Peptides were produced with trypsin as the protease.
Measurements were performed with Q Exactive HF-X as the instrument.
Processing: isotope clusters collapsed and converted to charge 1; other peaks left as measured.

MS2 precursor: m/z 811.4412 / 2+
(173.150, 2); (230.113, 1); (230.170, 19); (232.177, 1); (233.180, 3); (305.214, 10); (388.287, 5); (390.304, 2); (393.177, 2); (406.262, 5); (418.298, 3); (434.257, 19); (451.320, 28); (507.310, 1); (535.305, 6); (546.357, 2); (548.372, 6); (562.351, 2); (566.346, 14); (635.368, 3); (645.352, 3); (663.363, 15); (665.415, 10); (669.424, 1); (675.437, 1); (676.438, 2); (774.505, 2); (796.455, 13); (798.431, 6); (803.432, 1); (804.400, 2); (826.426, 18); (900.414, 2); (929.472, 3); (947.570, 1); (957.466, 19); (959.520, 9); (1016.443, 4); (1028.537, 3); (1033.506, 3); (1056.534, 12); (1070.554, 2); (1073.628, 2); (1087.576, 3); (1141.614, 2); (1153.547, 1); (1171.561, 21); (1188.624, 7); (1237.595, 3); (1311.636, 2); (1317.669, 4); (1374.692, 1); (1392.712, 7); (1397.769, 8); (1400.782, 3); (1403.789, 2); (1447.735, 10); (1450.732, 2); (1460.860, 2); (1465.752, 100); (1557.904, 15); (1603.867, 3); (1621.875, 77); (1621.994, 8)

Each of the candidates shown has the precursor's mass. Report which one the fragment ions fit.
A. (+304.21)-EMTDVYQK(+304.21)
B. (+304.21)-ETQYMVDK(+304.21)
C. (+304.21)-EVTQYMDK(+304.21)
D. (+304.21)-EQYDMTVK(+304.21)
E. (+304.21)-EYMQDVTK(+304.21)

Which one? B, (+304.21)-ETQYMVDK(+304.21). For the b and y ions, the match counts are 4 for A, 14 for B, 6 for C, 4 for D and 4 for E.

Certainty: confident, 99%
Ions assigned: 305.214 (intact tag), 393.177 (internal TQY), 406.262 (a1), 434.257 (b1), 451.320 (y1), 507.310 (a2), 535.305 (b2), 566.346 (y2), 635.368 (a3), 645.352 (b3-H2O), 663.363 (b3), 665.415 (y3), 796.455 (y4), 798.431 (a4), 826.426 (b4), 929.472 (a5), 957.466 (b5), 959.520 (y5), 1028.537 (a6), 1056.534 (b6), 1070.554 (y6-NH3), 1087.576 (y6), 1153.547 (b7-H2O), 1171.561 (b7), 1188.624 (y7), 1621.875 (precursor)